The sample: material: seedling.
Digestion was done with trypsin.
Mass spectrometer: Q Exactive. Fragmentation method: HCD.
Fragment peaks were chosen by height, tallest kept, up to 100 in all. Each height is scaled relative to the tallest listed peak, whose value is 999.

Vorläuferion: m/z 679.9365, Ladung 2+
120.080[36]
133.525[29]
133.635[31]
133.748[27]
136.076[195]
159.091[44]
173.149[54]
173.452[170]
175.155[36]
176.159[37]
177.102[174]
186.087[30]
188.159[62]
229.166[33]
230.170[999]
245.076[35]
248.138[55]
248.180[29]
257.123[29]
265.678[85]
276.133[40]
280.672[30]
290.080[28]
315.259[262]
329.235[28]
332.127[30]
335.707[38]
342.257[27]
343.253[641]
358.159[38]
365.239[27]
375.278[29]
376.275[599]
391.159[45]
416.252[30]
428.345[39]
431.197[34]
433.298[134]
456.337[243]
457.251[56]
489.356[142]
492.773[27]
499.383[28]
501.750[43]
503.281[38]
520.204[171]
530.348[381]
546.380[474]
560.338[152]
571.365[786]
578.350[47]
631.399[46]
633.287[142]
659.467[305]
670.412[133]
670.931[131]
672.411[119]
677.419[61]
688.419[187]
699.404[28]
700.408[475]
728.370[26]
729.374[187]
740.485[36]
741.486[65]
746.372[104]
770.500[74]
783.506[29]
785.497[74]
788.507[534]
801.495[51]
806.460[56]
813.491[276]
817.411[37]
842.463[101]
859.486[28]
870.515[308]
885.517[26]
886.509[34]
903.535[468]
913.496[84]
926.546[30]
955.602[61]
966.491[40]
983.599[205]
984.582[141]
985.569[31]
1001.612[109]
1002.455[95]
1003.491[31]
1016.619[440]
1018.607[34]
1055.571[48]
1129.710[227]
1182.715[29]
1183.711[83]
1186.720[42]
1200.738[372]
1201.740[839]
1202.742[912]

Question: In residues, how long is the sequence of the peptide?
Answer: 8 amino acid residues.

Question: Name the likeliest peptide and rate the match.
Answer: [+229.1629]-LIDELGLK[+229.1629] (near certain, 99%)

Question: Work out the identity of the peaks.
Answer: tag ion (230.17), int. DE (245.08), a(1) (315.26), b(1) (343.25), int. IDE (358.16), y(1) (376.28), a(2) (428.35), b(2) (456.34), y(2) (489.36), y(3) (546.38), b(3) (571.37), y(4) (659.47), parent-H2O 2+ (670.93), a(4) (672.41), b(4) (700.41), y(5)-H2O (770.50), a(5) (785.50), y(5) (788.51), b(5) (813.49), b(6) (870.52), y(6)-H2O (885.52), y(6)-NH3 (886.51), y(6) (903.54), a(7) (955.60), b(7) (983.60), y(7) (1016.62)

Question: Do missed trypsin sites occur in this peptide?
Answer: No.